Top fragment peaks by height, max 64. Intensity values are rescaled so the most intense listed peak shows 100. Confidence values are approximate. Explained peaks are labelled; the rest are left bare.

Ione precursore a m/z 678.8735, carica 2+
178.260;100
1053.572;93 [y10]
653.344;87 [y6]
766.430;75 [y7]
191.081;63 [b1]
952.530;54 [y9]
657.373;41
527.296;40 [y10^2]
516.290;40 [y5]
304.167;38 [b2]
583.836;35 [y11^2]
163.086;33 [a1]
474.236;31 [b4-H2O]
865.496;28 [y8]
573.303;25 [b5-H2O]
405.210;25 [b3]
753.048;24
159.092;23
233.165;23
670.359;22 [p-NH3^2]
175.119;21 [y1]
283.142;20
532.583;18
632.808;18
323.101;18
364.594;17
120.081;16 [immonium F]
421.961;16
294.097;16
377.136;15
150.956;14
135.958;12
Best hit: (carb)-FLTSVLHNGLGR
Estimated confidence: highly likely
PTMs: carbamylation on the N-terminus
Chemical formula: C60H97N19O17
Theoretical neutral mass: 1355.7310 Da
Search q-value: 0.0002
Protein's organism: Mus musculus
Neutral mass: 1355.732 Da
Residues whose order the peaks leave open: N8-G11

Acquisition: The biological material was derived from Mus musculus. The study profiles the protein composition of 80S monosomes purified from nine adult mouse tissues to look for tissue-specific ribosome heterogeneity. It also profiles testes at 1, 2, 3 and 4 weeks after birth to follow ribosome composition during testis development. Sample conditions: material: kidney; time: adult; extract: 80S ribosome (monosome) proteins. For digestion, trypsin was used. For these measurements the instrument was Orbitrap Fusion Lumos and fragmentation was done by HCD.